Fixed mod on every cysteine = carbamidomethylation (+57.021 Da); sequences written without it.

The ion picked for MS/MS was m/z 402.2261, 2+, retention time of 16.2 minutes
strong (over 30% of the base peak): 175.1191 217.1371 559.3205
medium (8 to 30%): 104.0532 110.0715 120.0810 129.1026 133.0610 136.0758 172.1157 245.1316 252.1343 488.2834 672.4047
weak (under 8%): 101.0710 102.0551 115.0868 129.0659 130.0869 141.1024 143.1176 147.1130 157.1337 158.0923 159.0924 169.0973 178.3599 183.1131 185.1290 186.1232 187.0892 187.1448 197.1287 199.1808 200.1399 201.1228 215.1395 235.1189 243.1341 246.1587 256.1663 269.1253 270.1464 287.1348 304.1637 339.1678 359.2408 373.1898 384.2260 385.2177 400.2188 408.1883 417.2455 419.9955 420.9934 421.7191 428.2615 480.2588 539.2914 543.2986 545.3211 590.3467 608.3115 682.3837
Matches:
1. MIAALER 99%
Elemental formula: C34H62N10O10S
Monoisotopic mass: 802.4371 Da
Precursor mass error: +0.7 ppm
Backbone bonds with an ion: 6 of 6
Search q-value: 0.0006
Source protein: Protease HtpX (htpX, Q9KSY9)
Location: 237-243
Residues whose order the peaks leave open: none
Assignments: 102.0551 (imm E); 104.0532 (imm M); 157.1337 (IA-CO internal); 158.0923 (y1-NH3); 175.1191 (y1); 185.1290 (IA internal); 215.1395 (LE-CO internal); 217.1371 (a2); 243.1341 (LE internal); 245.1316 (b2); 256.1663 (IAA internal); 287.1348 (y2-NH3); 304.1637 (y2); 400.2188 (y3-NH3); 417.2455 (y3); 488.2834 (y4); 559.3205 (y5); 672.4047 (y6)

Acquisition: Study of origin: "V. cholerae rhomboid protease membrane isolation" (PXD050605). organism=Vibrio cholerae O1 biovar El Tor str. N16961. Conditions of this sample: strain: N16961; material: membrane fraction; fraction: gel band 10. Proteins were subjected to digestion with trypsin. Run on Orbitrap Fusion Lumos.